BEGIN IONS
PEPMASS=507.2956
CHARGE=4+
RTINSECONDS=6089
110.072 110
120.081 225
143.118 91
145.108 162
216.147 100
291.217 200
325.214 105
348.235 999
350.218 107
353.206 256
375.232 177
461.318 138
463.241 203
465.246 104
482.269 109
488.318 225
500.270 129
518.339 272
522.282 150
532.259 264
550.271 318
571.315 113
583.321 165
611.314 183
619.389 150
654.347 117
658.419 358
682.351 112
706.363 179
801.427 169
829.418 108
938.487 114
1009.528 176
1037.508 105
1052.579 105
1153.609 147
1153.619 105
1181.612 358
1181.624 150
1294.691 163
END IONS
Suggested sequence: [iTRAQ4plex]-AHFAPLRDEILTGIGK[iTRAQ4plex] (confidence 0.99)
Molecular formula: C87[13C]6H152N24[15N]2O24; Calculated mass: 2025.1615 Da; Precursor mass error: -4.0 ppm; Explained intensity: 50%; From protein: UDP-N-acetyl-3-dehydro-alpha-D-glucosamine 3-aminotranferase (gnnB, B7JA35); Protein positions: 14-29; Residues whose order the peaks leave open: P5-D8
Marked peaks:
  110.072 imm H
  120.081 imm F
  145.108 tag ion
  216.147 b1
  291.217 y1
  325.214 a2
  348.235 y2
  353.206 b2
  461.318 y3
  482.269 b3-H2O
  500.270 b3
  518.339 y4
  571.315 b4
  611.314 internal PLRDE
  619.389 y5
  1052.579 b8
  1153.619 a9
  1181.624 b9
  1294.691 b10

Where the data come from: The sample was taken from Acidithiobacillus ferrooxidans ATCC 53993. Sample details: strain: ATCC 53993; material: cells; itraq mix: control (114), adapted to 100 mM CdSO4 (115), 60 min shock in 75 mM CdSO4 (116). Digestion protease: trypsin. Spectra were acquired on TripleTOF 5600.